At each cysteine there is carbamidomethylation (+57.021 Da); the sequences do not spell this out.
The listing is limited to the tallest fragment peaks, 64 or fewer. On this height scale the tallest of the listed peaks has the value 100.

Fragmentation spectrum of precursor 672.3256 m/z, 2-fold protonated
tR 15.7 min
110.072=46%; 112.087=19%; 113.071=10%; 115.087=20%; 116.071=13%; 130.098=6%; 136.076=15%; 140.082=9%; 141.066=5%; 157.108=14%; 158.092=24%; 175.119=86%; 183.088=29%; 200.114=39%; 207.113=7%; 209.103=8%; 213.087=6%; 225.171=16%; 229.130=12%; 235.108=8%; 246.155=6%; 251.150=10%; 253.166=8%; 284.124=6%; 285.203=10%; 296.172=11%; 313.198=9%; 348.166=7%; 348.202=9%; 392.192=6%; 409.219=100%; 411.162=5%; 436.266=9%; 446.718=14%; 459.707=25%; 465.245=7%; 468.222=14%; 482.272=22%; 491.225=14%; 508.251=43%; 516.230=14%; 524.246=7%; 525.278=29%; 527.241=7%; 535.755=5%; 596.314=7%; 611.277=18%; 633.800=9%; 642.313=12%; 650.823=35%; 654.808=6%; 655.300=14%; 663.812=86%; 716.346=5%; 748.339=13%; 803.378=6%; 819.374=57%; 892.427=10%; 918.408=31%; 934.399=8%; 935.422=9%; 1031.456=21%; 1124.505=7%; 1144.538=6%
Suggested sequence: (carb)-RLPDAHSDYAR
Match probability: 0.99
Mods: carbamylation on the N-terminus; Molecular formula: C56H86N20O19; Calculated mass: 1342.6378 Da; Precursor error: -0.9 ppm; Matched intensity: 72%; Bond coverage: 10 of 10; Source protein: RNA-binding protein 14 (RBM14, Q96PK6); Protein positions: 637-647; Organism: Homo sapiens; Observed mass: 1342.637 Da; Order taken from the database: none
Peak identities:
110.072=46% = imm. H; 112.087=19% = imm. R-NH3; 113.071=10% = ?; 115.087=20% = ?; 116.071=13% = ?; 130.098=6% = ?; 136.076=15% = imm. Y; 140.082=9% = ?; 141.066=5% = ?; 157.108=14% = y1-H2O+; 158.092=24% = y1-NH3+; 175.119=86% = y1+; 183.088=29% = ?; 200.114=39% = b1+; 207.113=7% = internal-YA-CO; 209.103=8% = internal-AH; 213.087=6% = internal-PD; 225.171=16% = ?; 229.130=12% = y2-NH3+; 235.108=8% = internal-YA; 246.155=6% = y2+; 251.150=10% = ?; 253.166=8% = ?; 284.124=6% = internal-PDA; 285.203=10% = a2+; 296.172=11% = b2-NH3+; 313.198=9% = b2+; 348.166=7% = ?; 348.202=9% = ?; 392.192=6% = y3-NH3+; 409.219=100% = y3+; 411.162=5% = internal-DAHS; 436.266=9% = ?; 446.718=14% = ?; 459.707=25% = b8-NH3++; 465.245=7% = ?; 468.222=14% = b8++; 482.272=22% = ?; 491.225=14% = ?; 508.251=43% = b4-NH3+; 516.230=14% = y9++; 524.246=7% = y4+; 525.278=29% = b4+; 527.241=7% = ?; 535.755=5% = ?; 596.314=7% = b5+; 611.277=18% = y5+; 633.800=9% = ?; 642.313=12% = ?; 650.823=35% = ?; 654.808=6% = ?; 655.300=14% = ?; 663.812=86% = precursor-NH3++; 716.346=5% = b6-NH3+; 748.339=13% = y6+; 803.378=6% = b7-NH3+; 819.374=57% = y7+; 892.427=10% = ?; 918.408=31% = b8-NH3+; 934.399=8% = y8+; 935.422=9% = ?; 1031.456=21% = y9+; 1124.505=7% = ?; 1144.538=6% = y10+

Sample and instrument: The sample derives from Homo sapiens. The sample: strain: U1810; material: lung cancer cell line cells; time: 32 h after transfection; method: TMT-10plex, HiRIEF, Q Exactive. Cleaved with trypsin. Fragmented by HCD.